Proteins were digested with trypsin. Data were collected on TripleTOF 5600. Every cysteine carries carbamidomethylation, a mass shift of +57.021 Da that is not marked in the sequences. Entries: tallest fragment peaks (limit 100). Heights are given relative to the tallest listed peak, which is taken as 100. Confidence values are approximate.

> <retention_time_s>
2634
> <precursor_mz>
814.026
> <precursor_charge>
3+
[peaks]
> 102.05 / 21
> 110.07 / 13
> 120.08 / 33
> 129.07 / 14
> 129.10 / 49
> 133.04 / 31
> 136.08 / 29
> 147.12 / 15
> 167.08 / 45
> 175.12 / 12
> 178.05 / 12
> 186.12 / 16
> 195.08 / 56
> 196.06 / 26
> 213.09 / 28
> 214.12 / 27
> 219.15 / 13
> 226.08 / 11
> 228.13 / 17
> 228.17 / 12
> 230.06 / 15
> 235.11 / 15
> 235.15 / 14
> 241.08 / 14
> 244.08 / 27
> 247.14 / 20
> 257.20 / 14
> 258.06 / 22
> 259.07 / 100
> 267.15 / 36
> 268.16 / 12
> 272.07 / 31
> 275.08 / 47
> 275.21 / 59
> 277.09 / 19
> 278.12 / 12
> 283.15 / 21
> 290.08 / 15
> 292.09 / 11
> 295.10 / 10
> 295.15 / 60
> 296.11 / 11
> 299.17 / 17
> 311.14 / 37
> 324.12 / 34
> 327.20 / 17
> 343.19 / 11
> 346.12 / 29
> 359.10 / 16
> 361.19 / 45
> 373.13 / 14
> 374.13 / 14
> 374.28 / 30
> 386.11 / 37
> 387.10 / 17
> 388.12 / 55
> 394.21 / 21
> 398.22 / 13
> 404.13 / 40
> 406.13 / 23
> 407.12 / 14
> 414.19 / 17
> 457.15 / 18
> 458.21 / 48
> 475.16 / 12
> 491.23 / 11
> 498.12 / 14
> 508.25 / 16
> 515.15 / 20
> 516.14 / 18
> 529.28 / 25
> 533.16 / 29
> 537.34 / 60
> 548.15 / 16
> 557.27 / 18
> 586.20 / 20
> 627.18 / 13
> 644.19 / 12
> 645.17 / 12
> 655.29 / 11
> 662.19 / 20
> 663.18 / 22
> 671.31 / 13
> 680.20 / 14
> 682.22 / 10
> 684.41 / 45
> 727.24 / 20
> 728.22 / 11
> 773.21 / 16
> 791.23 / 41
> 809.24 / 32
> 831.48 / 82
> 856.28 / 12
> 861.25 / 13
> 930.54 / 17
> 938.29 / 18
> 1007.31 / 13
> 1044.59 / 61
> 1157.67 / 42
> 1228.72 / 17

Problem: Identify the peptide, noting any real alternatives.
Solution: EM(+15.99)ECNEECNALNVFFYVKK
Conf.: 99%
Could also be: none

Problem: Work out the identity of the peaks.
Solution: 275.21 -> y2; 374.28 -> y3; 537.34 -> y4; 684.41 -> y5; 831.48 -> y6; 930.54 -> y7; 1044.59 -> y8; 1157.67 -> y9; 1228.72 -> y10; 277.09 -> b2; 406.13 -> b3; 680.20 -> b5; 809.24 -> b6; 938.29 -> b7; 129.10 -> y1-H2O; 257.20 -> y2-H2O; 213.09 -> b2-CH4SO; 259.07 -> b2-H2O; 388.12 -> b3-H2O; 548.15 -> b4-H2O; 662.19 -> b5-H2O; 663.18 -> b5-NH3; 791.23 -> b6-H2O; 102.05 -> a1; 361.19 -> NVF internal; 386.11 -> ECN-H2O internal; 394.21 -> VFF internal; 404.13 -> ECN internal; 475.16 -> ECNA internal; 533.16 -> ECNE internal; 120.08 -> F immonium; 133.04 -> C(cam) immonium; 136.08 -> Y immonium

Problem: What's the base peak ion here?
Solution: The ion b2-H2O accounts for m/z 259.07: the first 2 residues (EM), charge 1+ after loss of water.